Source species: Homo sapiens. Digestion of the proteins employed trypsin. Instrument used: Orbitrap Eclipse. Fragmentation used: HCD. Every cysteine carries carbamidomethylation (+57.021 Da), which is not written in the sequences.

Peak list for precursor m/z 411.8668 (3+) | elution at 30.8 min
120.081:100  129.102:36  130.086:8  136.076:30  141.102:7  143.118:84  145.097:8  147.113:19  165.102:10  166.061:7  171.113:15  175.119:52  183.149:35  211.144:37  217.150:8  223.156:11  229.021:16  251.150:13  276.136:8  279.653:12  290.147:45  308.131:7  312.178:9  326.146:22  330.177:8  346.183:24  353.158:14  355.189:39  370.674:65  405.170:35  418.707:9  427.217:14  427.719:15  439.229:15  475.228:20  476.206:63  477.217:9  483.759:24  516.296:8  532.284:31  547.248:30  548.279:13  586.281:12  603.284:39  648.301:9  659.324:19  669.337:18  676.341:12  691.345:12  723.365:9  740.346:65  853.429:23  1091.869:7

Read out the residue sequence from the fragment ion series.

Neutral precursor mass: 1232.579 Da, from m/z 411.8668 at charge 3+.

y ladder from the C-terminus, baseline water + proton = 19.018:
y1 175.119: +156.101 = R
y2 290.147: +115.028 = D
y3 405.170: +115.023 = D
y4 476.206: +71.036 = A
y5 547.248: +71.042 = A
y6 648.301: +101.053 = T
Difference between MH+ and the last y ion: 585.28 = an unresolved gap

The b-ion series, read from the N-terminus, with a start of 1.007 (one proton):
b(n) 326.146: +325.139 = an unresolved gap
b(n) 439.229: +113.083 = L/I

Joining the ladders at b 439.229 and y 648.301: 147.06 = F

Together the steps give {325.139}LFTAADDR, with each open stretch written as its mass. L stands for leucine or isoleucine, which have the same mass.

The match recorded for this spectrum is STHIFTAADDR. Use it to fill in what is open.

325.139 = STH (calculated 325.139)
Calculated mass 1232.579 Da; observed 1232.579 Da.

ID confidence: 0.99
Marked peaks: imm(F) (120.08); y1 (175.12); y2 (290.15); b3-H2O (308.13); b3 (326.15); y3 (405.17); b4 (439.23); y4 (476.21); y5 (547.25); y6 (648.30); b6-H2O (669.34)